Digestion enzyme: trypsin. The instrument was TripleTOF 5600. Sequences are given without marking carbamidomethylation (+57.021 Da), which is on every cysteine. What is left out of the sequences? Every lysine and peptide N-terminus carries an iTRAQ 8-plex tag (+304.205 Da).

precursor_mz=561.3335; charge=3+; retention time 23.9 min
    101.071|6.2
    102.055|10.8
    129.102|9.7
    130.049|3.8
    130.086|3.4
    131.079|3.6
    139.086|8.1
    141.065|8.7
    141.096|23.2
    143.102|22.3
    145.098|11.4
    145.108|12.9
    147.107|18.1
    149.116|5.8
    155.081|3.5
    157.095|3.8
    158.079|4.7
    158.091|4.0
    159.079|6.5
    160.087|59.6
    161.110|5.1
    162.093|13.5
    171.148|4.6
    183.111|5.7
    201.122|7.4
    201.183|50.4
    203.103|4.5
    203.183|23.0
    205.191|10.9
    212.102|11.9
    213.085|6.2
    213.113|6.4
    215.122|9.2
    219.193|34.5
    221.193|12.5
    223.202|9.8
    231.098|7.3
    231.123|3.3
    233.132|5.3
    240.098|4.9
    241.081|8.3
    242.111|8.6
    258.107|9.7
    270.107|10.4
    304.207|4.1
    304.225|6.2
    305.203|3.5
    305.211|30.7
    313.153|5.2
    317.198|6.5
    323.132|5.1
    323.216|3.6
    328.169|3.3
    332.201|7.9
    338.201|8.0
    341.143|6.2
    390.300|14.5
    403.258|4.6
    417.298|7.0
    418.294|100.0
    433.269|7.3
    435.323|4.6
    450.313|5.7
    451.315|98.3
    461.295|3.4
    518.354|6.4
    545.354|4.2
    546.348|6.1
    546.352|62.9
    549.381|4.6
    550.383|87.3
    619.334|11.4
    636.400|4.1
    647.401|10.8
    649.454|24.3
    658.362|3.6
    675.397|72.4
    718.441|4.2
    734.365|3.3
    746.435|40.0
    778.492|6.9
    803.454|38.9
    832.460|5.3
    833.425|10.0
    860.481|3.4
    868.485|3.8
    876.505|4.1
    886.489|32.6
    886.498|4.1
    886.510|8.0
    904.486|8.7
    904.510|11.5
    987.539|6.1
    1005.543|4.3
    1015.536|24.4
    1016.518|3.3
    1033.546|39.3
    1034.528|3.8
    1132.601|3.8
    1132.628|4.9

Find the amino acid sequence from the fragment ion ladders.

Precursor m/z = 561.3335, charge = 3+, neutral mass = 1680.979 Da.

y ladder (C-terminus first), start = water + proton (19.018):
y1 451.315: +432.297 = K(+304.21)
y2 550.383: +99.068 = V
y3 649.454: +99.071 = V
y4 778.492: +129.038 = E
Subtracting the last y ion from MH+: 903.49 = residues not identified by this step

b series (read from the N-terminus; start 1.007, a proton):
b1 418.294: +417.287 = L/I with the terminal +304.21
b2 546.352: +128.058 = Q
b3 675.397: +129.045 = E
b4 746.435: +71.038 = A
b5 803.454: +57.019 = G
b6 904.510: +101.056 = T
b7 1033.546: +129.036 = E
b8 1132.628: +99.082 = V
MH+ - H2O - last b ion: 531.35 = residues not identified by this step

Peptide: IQEAGTEVVK | calculated mass: 1680.987 Da. The masses do not tell L from I, so that choice is not read from the ladders.

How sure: secure, 99%
Fragment annotation: y1 at 451.315, y2 at 550.383, y3 at 649.454, y4 at 778.492, b1 at 418.294, b2 at 546.352, b3 at 675.397, b4 at 746.435, b5 at 803.454, b6 at 904.510, b7 at 1033.546, b8 at 1132.628, b3-NH3 at 658.362, b6-H2O at 886.498, b7-H2O at 1015.536, b7-NH3 at 1016.518, a1 at 390.300, a2 at 518.354, a3 at 647.401, a4 at 718.441, a6 at 876.505, a7 at 1005.543, int TE-CO at 203.103, int TE-H2O at 213.085, int TE at 231.098, int QE-H2O at 240.098, int QE at 258.107, Q immonium at 101.071, E immonium at 102.055, tag ion at 305.211